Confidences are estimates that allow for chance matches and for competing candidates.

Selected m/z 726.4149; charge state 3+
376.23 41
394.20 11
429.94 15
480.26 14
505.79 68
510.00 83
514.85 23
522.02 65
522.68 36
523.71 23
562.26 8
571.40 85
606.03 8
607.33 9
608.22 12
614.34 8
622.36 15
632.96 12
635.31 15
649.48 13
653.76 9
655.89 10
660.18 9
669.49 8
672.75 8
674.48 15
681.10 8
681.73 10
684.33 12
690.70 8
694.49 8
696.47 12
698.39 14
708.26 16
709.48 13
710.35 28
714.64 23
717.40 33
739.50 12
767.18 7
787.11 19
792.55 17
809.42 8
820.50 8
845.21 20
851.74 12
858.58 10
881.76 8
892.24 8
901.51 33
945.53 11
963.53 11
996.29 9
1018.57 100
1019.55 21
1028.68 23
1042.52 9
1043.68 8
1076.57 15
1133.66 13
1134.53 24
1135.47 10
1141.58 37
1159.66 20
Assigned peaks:
ion	m/z
y1 +K[+229.1629]	376.23
y3 +M[+15.9949]V	622.36
y5 +GI	792.55
y7 +PE	1018.57
y7++	510.00
b4	674.48
b6 +LA	858.58
b9 +TSL	1159.66
b15++	901.51
y4-H2O	717.40
b8-H2O++	514.85
b9-H2O++	571.40
b11-H2O++	684.33
y7 iso1	1019.55
Top hit: [+229.1629]-EMALLATSLPEGIM[+15.9949]VK[+229.1629] [0.99]
Share of listed intensity explained: 40%
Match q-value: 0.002
From protein: (E3-independent) E2 ubiquitin-conjugating enzyme (UBE2O, Q9C0C9)
Position in protein: 961-976
Species: Homo sapiens
Observed mass: 2176.223 Da
Residues whose order the peaks leave open: E1-L4, L5-A6, T7-L9, P10-E11, G12-I13, M14-V15

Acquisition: The sample was prepared from Homo sapiens. The sample: fraction: 17. Peptides were produced with trypsin as the protease. Tandem mass spectra were obtained on Orbitrap Fusion Lumos by means of CID fragmentation. MS2 resolution: low (0.5 m/z tolerance).